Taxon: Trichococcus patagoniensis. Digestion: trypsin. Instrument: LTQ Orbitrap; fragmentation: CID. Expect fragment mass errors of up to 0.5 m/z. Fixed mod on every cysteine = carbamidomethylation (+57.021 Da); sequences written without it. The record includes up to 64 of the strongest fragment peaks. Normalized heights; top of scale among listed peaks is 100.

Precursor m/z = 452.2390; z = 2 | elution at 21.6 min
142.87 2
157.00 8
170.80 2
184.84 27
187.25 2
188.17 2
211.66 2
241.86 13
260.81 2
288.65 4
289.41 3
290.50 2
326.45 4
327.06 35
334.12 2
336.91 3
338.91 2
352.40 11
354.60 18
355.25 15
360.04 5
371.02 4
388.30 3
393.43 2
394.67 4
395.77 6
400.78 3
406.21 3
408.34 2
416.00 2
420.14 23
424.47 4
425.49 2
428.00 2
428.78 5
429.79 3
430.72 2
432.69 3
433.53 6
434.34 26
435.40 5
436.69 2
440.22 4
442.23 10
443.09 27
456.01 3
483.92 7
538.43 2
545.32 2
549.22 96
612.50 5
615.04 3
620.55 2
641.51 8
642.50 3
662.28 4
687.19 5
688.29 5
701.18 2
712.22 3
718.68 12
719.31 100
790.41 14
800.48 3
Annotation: 157.00 = a2+ or y1-H2O+, 184.84 = b2+, 241.86 = b3+, 355.25 = b4+, 420.14 = y3+, 443.09 = precursor-H2O++, 549.22 = y4+, 662.28 = y5+, 712.22 = b7-NH3+, 719.31 = y6+, 790.41 = y7+
Candidate: LAGIEMNR
Confidence in the match: 0.99
PTMs: none
Formula: C37H66N12O12S
Calculated mass: 902.4644 Da
Share of listed intensity explained: 56%
Backbone bonds with an ion: 5 of 7
Species: Trichococcus patagoniensis
Neutral mass: 902.463 Da
Stretches of unproven order: M6-R8